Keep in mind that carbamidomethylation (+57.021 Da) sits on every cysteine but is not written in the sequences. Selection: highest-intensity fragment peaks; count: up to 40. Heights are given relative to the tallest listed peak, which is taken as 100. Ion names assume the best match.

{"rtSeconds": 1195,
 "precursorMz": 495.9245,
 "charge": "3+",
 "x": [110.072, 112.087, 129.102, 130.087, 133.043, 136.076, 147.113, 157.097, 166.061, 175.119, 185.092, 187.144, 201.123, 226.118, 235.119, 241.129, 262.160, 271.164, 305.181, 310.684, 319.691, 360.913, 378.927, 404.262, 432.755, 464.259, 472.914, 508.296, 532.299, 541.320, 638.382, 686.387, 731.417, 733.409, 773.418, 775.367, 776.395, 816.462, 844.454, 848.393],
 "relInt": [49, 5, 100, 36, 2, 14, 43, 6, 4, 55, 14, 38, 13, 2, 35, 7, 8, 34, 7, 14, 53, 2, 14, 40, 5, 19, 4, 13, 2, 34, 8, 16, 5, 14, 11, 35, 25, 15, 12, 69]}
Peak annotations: {"b7": 848.393, "y1": 175.119, "y5^2+": 319.691, "imm(H)": 110.072, "y3": 404.262, "internal-PH": 235.119, "y4": 541.320, "y4^2+": 271.164, "internal-PHTK": 464.259, "y5-H2O^2+": 310.684, "y4-H2O^2+": 262.160, "b2-NH3": 241.129, "imm(R-NH3)": 112.087, "imm(C(cam))": 133.043}
Call: TRLTTCDPHTKR (fairly confident, 90%)
PTMs: only the fixed ones
Matched intensity: 48%
Bond coverage: 4 of 11
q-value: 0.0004
Neutral mass: 1484.752 Da

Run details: Species of origin: Arabidopsis thaliana. The sample: strain: Col-0; material: roots; treatment: naphthyl acetic acid; dose: 5 µM; time: 3 days after treatment (17 days growth); medium: 0.3x Murashige and Skoog, 1% sucrose, liquid; extract: anti-GFP co-immunoprecipitation of crosslinked microsomes. The proteins were cleaved with trypsin. Data were collected on Q Exactive.